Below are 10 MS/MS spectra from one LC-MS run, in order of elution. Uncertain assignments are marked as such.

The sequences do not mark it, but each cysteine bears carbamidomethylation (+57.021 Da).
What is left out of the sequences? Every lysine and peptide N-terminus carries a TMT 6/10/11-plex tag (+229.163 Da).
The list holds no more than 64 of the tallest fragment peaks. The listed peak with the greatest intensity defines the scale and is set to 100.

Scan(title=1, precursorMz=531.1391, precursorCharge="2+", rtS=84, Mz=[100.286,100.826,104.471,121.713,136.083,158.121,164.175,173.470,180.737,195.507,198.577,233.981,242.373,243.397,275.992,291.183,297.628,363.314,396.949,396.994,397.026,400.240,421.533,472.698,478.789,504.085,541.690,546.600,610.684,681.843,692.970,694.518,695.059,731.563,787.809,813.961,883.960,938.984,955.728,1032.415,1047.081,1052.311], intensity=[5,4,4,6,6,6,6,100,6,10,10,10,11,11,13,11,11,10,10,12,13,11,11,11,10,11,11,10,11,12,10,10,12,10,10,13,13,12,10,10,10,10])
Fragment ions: nothing assigned
Possible identities: unknown
Neutral mass: 1060.264 Da

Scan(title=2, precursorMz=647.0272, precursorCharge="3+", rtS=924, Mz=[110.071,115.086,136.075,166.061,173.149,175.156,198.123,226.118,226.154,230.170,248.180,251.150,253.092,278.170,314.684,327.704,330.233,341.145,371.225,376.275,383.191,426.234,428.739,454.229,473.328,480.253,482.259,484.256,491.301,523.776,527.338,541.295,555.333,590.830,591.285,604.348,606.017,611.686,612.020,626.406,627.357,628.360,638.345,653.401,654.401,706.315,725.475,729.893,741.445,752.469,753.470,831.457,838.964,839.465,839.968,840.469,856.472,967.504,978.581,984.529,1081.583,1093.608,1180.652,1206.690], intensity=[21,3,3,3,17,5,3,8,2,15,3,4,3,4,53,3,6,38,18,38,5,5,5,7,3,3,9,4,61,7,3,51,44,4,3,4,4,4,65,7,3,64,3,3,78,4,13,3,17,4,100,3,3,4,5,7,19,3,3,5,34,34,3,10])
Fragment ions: nothing assigned
Possible identities: no reliable match
Neutral mass: 1938.060 Da

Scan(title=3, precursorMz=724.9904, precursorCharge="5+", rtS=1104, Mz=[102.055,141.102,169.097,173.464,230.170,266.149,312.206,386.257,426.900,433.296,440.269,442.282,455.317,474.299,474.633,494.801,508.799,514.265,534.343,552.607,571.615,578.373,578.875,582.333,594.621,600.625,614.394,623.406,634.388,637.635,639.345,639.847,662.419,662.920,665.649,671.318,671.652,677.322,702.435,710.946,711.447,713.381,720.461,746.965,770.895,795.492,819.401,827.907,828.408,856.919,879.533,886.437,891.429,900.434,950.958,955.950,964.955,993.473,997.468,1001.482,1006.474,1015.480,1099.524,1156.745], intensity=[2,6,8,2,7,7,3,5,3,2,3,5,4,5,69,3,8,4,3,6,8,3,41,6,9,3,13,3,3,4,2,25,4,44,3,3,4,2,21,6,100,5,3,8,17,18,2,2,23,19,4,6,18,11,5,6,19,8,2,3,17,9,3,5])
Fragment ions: nothing assigned
Possible identities: unidentified
Neutral mass: 3619.916 Da

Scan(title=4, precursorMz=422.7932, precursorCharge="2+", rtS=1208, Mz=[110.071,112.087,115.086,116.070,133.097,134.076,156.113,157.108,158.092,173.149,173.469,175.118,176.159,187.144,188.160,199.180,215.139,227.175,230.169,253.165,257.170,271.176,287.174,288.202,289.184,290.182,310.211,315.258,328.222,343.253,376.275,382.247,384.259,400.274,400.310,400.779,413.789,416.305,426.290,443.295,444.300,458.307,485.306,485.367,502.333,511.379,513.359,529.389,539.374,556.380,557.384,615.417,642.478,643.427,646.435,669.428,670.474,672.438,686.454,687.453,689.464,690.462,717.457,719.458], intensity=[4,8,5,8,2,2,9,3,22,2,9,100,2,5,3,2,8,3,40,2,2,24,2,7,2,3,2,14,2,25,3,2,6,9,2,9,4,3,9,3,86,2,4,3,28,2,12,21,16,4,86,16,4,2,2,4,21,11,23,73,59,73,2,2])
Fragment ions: nothing assigned
Possible identities: unknown
Neutral mass: 843.572 Da

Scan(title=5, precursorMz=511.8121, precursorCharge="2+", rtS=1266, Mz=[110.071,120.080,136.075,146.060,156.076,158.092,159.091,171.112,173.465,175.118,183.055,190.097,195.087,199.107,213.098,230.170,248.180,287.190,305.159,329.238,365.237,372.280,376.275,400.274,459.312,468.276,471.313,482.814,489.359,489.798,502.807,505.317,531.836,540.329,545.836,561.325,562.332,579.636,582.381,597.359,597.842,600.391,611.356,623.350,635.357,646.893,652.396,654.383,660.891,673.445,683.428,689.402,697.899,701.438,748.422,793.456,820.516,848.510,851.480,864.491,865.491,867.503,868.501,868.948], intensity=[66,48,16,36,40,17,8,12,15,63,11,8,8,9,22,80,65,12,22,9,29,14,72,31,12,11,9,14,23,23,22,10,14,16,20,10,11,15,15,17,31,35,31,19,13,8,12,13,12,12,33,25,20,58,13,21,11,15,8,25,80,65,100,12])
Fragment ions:
- y1 +R, 175.118
- y5, 623.350
- b1 +G, 287.190
- b2 +I, 400.274
- b4 +IS, 600.391
- b5 +T, 701.438
- b6 +F, 848.510
- y1-NH3, 158.092
- y2-NH3, 305.159
- b4-H2O, 582.381
- b5-H2O, 683.428
- a2, 372.280
- a5, 673.445
- a6, 820.516
- precursor-H2O++, 502.807
- immonium F, 120.080
- whole tag, 230.170
Possible identities:
1. GIISTFR: uncertain
Neutral mass: 1021.610 Da

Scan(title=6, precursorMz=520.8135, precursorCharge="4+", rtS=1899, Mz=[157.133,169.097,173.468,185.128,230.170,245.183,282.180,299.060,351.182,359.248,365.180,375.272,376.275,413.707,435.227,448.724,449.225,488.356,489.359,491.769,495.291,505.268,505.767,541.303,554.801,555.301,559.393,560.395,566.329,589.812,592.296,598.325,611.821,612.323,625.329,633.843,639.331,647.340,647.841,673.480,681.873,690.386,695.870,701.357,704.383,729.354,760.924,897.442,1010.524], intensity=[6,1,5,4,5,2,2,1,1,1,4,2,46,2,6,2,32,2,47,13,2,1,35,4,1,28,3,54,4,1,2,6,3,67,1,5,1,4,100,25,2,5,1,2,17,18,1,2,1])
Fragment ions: nothing assigned
Possible identities: no reliable match
Neutral mass: 2079.225 Da

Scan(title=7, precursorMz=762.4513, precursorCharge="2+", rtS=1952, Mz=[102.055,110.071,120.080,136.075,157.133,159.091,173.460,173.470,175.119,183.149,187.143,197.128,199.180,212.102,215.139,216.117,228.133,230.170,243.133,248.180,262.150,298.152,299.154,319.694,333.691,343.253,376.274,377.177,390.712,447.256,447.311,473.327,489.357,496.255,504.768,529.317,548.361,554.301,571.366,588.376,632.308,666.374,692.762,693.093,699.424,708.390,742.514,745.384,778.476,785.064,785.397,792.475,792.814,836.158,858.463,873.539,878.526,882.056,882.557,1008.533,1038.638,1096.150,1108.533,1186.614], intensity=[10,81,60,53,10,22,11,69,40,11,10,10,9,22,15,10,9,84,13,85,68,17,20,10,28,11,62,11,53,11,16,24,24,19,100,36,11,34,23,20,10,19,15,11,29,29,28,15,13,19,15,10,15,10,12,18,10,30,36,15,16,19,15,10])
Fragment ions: nothing assigned
Possible identities: not identified
Neutral mass: 1522.888 Da

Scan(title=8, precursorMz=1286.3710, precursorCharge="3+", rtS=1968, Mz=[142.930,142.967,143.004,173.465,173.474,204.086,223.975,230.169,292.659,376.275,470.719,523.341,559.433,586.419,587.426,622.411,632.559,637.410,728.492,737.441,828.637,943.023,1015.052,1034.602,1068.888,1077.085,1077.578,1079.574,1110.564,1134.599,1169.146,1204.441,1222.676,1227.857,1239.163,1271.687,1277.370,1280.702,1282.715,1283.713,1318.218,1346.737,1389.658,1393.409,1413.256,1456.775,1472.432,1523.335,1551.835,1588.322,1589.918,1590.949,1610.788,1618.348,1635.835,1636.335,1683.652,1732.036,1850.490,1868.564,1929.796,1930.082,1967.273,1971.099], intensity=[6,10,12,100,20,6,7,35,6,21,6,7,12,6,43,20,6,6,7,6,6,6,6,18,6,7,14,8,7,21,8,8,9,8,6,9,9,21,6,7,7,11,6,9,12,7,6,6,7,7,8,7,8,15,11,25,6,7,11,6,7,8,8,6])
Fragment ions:
- y1 +K, 376.275
- y2 +F, 523.341
- y3 +V, 622.411
- y4 +D, 737.441
- y7 +PIS, 1034.602
- y9 +GM, 1222.676
- y11 +YA, 1456.775
- y17++, 1077.085
- y18++ +D, 1134.599
- y26++, 1551.835
- y28++ +PA, 1635.835
- b1 +K, 587.426
- b11, 1589.918
- b19++, 1282.715
- b20++ +A, 1318.218
- b21++ +G, 1346.737
- b26++, 1618.348
- b15-NH3++, 1015.052
- b16-NH3++, 1079.574
- a1, 559.433
- precursor-NH3+++, 1280.702
- whole tag, 230.169
- y17++ iso1, 1077.578
- y28++ iso1, 1636.335
Possible identities:
1. KPAAFISTISDDRGQELLYAGMPISDVFK: probable
Mass error: -3.7 ppm | Neutral mass: 3856.091 Da

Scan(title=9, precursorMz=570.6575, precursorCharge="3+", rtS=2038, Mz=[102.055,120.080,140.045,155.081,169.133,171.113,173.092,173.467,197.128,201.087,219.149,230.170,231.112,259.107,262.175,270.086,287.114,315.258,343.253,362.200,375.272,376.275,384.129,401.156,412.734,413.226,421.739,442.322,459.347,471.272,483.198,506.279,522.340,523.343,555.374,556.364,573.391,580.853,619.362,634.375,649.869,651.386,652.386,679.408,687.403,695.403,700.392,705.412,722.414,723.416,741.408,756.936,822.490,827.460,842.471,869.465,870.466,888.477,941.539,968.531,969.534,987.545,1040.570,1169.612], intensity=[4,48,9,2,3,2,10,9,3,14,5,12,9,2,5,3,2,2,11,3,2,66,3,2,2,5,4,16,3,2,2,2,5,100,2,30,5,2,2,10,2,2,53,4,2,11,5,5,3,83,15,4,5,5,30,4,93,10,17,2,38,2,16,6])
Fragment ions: nothing assigned
Possible identities: unassigned
Neutral mass: 1708.951 Da

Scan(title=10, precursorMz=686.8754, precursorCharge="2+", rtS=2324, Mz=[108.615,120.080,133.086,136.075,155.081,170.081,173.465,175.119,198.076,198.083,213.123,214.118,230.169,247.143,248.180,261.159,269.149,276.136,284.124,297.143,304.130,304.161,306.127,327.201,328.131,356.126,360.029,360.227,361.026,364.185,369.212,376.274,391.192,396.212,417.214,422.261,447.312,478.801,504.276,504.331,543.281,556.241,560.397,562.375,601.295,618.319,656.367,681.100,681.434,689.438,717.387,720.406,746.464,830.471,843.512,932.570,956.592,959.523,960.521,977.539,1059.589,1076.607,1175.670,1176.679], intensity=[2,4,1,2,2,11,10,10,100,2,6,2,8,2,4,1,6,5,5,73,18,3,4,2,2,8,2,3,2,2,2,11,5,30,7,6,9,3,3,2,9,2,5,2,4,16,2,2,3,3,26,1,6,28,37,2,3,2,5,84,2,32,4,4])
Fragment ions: nothing assigned
Possible identities: none found
Neutral mass: 1371.736 Da

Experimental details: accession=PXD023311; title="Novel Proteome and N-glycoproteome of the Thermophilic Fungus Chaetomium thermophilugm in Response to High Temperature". Sample: Thermochaetoides thermophila. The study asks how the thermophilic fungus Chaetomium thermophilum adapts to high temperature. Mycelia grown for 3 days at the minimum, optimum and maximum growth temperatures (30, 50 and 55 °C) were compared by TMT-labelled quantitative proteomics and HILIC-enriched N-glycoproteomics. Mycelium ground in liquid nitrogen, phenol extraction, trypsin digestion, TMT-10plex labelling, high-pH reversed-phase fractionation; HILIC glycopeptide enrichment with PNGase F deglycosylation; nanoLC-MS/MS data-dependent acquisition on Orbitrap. Conditions of this sample: strain: CGMCC 3.17990; material: mycelium; medium: CCM medium; time: 3 days growth; temperature: 30, 50 and 55 °C mixed in one TMT set; fraction: 17. For digestion, trypsin was used. Run on Q Exactive Plus, fragmented with HCD.